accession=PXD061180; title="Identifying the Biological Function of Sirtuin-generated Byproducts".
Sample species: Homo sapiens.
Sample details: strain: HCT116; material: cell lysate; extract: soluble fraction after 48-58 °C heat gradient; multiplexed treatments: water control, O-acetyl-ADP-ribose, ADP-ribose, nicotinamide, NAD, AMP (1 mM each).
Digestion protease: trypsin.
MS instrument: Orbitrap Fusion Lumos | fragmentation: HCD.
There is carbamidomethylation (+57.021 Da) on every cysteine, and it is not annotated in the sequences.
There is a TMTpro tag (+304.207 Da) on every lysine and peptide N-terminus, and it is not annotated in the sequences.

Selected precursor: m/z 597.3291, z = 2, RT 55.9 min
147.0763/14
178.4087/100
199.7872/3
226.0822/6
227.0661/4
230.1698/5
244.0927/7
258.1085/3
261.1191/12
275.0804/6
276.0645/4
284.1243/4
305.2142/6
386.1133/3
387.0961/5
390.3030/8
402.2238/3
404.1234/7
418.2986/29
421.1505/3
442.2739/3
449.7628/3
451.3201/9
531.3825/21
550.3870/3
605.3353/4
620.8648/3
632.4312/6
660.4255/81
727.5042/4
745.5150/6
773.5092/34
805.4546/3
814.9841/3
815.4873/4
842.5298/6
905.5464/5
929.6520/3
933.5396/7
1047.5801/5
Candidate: LLELCNQ
P(correct): 0.99
Lower-ranked matches: nothing close
Modified residues: only the fixed ones; Formula: C45[13C]7H89N11[15N]2O16S; Error: -0.8 ppm; Bonds covered: 6 of 6; From protein: Large proline-rich protein BAG6 (BAG6, P46379); Position in protein: 865-871; Measured neutral mass: 1192.644 Da; Peptide ends: one end was not made by the enzyme
Explained peaks:
147.0763/14 <y1>
178.4087/100 <?>
199.7872/3 <?>
226.0822/6 <?>
227.0661/4 <?>
230.1698/5 <?>
244.0927/7 <y2-NH3>
258.1085/3 <?>
261.1191/12 <y2>
275.0804/6 <internal CN>
276.0645/4 <?>
284.1243/4 <?>
305.2142/6 <intact tag>
386.1133/3 <?>
387.0961/5 <?>
390.3030/8 <a1>
402.2238/3 <?>
404.1234/7 <y3-NH3>
418.2986/29 <b1>
421.1505/3 <y3>
442.2739/3 <?>
449.7628/3 <?>
451.3201/9 <?>
531.3825/21 <b2>
550.3870/3 <?>
605.3353/4 <?>
620.8648/3 <?>
632.4312/6 <a3>
660.4255/81 <b3>
727.5042/4 <?>
745.5150/6 <a4>
773.5092/34 <b4>
805.4546/3 <?>
814.9841/3 <?>
815.4873/4 <?>
842.5298/6 <?>
905.5464/5 <a5>
929.6520/3 <?>
933.5396/7 <b5>
1047.5801/5 <b6>